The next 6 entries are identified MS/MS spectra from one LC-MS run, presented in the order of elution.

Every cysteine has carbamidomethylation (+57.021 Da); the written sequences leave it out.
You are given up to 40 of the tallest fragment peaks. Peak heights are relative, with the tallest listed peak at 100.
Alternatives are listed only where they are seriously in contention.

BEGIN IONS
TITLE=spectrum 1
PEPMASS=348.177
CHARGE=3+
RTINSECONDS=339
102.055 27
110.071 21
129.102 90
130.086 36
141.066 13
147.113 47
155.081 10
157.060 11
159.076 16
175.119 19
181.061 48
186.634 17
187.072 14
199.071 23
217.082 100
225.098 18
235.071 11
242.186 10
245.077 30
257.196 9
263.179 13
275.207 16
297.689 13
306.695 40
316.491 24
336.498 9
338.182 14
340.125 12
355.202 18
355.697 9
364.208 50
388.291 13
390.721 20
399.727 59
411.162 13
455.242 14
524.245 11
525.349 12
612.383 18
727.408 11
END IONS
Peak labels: 147.113: y1 +K, 275.207: y2 +K, 388.291: y3 +L, 525.349: y4 +H, 263.179: y4++, 612.383: y5 +S, 306.695: y5++, 727.408: y6 +D, 364.208: y6++, 399.727: y7++ +A, 245.077: b2 +DE, 129.102: y1-H2O, 130.086: y1-NH3, 257.196: y2-H2O, 297.689: y5-H2O++, 355.202: y6-H2O++, 355.697: y6-NH3++, 390.721: y7-H2O++, 455.242: y8-H2O++, 217.082: a2, 159.076: internal AD-CO, 187.072: internal AD, 225.098: internal SH, 242.186: internal LK, 338.182: internal SHL, 340.125: internal DSH, 411.162: internal ADSH, 102.055: E immonium, 110.071: H immonium
Peptide: DEADSHLKK (0.99)
Calculated mass: 1041.5091 Da
Bond coverage: 7 of 8

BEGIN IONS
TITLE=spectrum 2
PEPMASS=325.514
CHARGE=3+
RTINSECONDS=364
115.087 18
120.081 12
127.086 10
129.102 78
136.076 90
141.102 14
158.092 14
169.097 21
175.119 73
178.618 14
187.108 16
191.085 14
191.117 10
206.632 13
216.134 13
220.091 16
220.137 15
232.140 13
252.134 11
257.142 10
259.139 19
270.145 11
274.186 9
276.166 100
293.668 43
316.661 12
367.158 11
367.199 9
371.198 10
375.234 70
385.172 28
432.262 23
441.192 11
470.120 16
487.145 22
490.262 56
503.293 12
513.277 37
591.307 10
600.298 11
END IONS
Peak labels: 175.119: y1 +R, 276.166: y2 +T, 375.234: y3 +V, 490.262: y4 +D, 591.307: y5 +T, 216.134: b2 +SK, 600.298: b6, 158.092: y1-NH3, 259.139: y2-NH3, 371.198: y7-H2O++, 367.199: b4-NH3, 252.134: internal PAT-H2O, 270.145: internal PAT, 385.172: internal PATD
Peptide: SKPATDVTR (0.98)
Calculated mass: 973.5193 Da
Bond coverage: 6 of 8

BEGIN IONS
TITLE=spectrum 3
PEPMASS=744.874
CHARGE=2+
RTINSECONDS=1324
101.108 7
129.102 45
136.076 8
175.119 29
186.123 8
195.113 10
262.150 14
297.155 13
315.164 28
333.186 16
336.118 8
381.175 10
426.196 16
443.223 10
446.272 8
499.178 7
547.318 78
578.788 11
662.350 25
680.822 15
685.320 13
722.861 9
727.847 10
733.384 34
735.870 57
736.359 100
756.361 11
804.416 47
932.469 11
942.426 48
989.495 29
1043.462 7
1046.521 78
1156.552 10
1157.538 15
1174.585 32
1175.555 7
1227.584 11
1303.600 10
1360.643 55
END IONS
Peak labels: 175.119: y1 +R, 262.150: y2 +S, 333.186: y3 +A, 446.272: y4 +L, 547.318: y5 +T, 662.350: y6 +D, 733.384: y7 +A, 804.416: y8 +A, 932.469: y9 +Q, 989.495: y10 +G, 1046.521: y11 +G, 1174.585: y12 +Q, 1303.600: y13 +E, 1360.643: y14 +G, 680.822: y14++, 186.123: b2 +KG, 315.164: b3 +E, 443.223: b4 +Q, 685.320: b7 +GGQ, 756.361: b8 +A, 942.426: b10 +AD, 1043.462: b11 +T, 1156.552: b12 +L, 578.788: b12++, 1227.584: b13 +A, 1157.538: y12-NH3, 297.155: b3-H2O, 426.196: b4-NH3, 101.108: a1, 735.870: p-H2O++, 736.359: p-NH3++
Peptide: KGEQGGQAADTLASR (0.99)
Calculated mass: 1487.7328 Da
Bond coverage: 14 of 14

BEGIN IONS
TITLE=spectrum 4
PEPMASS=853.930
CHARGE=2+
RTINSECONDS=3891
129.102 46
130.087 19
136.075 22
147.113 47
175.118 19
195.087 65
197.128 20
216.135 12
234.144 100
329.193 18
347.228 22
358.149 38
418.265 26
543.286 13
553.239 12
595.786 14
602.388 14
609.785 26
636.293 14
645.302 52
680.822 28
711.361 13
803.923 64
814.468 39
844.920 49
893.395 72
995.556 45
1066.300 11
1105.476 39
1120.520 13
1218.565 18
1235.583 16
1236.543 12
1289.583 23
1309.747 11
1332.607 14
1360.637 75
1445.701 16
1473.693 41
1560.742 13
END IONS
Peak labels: 147.113: y1 +K, 234.144: y2 +S, 347.228: y3 +I, 418.265: y4 +A, 602.388: y6 +LA, 814.468: y8 +PD, 893.395: b7, 1105.476: b9 +PD, 553.239: b9++, 1218.565: b10 +L, 609.785: b10++, 1289.583: b11 +A, 645.302: b11++, 1360.637: b12 +A, 680.822: b12++, 1560.742: b14 +IS, 129.102: y1-H2O, 130.087: y1-NH3, 216.135: y2-H2O, 636.293: b11-H2O++, 844.920: p-H2O++, 136.075: Y immonium
Peptide: ESIYREDPDLAAISK (0.99)
Calculated mass: 1705.8523 Da
Bond coverage: 7 of 14

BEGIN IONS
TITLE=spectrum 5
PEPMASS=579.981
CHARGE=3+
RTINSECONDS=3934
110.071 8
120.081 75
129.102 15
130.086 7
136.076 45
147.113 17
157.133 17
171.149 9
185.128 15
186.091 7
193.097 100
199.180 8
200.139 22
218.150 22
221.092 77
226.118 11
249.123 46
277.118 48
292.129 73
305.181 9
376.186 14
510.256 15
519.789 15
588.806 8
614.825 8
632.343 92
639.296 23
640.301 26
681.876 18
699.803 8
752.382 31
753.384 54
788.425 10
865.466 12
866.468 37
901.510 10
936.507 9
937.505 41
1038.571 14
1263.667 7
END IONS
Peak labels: 147.113: y1 +K, 218.150: y2 +A, 305.181: y3 +S, 788.425: y7, 901.510: y8 +I, 1038.571: y9 +H, 519.789: y9++, 1263.667: y11 +PQ, 632.343: y11++, 681.876: y12++ +V, 277.118: b2 +FE, 376.186: b3 +V, 129.102: y1-H2O, 130.086: y1-NH3, 200.139: y2-H2O, 752.382: b13-NH3++, 249.123: a2, 226.118: internal PQ, 110.071: H immonium, 120.081: F immonium
Peptide: FEVVPQHIQNQISAK (0.99)
Calculated mass: 1736.9210 Da
Bond coverage: 9 of 14

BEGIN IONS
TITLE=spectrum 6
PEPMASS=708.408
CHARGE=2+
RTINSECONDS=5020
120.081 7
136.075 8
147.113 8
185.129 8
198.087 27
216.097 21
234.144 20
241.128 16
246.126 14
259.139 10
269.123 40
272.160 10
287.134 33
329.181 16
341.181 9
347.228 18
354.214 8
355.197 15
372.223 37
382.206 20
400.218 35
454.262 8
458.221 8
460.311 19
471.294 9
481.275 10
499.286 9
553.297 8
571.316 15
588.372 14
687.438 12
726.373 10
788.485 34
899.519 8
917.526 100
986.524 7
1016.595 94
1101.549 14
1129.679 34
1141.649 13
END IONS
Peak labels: 147.113: y1 +K, 234.144: y2 +S, 347.228: y3 +L, 460.311: y4 +I, 588.372: y5 +Q, 687.438: y6 +V, 788.485: y7 +T, 917.526: y8 +E, 1016.595: y9 +V, 1129.679: y10 +L, 216.097: b3 +AGS, 287.134: b4 +A, 400.218: b5 +L, 499.286: b6 +V, 899.519: y8-H2O, 198.087: b3-H2O, 269.123: b4-H2O, 382.206: b5-H2O, 481.275: b6-H2O, 259.139: a4, 372.223: a5, 471.294: a6, 185.129: internal AL, 272.160: internal SAL, 329.181: internal TVQ, 458.221: internal ETVQ
Peptide: AGSALVETVQILSK (0.99)
Calculated mass: 1414.8031 Da
Bond coverage: 11 of 13

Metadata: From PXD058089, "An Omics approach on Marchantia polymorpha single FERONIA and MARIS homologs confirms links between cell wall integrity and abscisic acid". Sample source (organism): Marchantia polymorpha. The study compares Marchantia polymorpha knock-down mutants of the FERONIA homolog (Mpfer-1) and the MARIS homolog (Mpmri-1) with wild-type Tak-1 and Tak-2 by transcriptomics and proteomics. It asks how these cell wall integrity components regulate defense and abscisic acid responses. The protein sample was treated with trypsin for digestion. Note that the data were acquired on Q Exactive Plus with HCD fragmentation.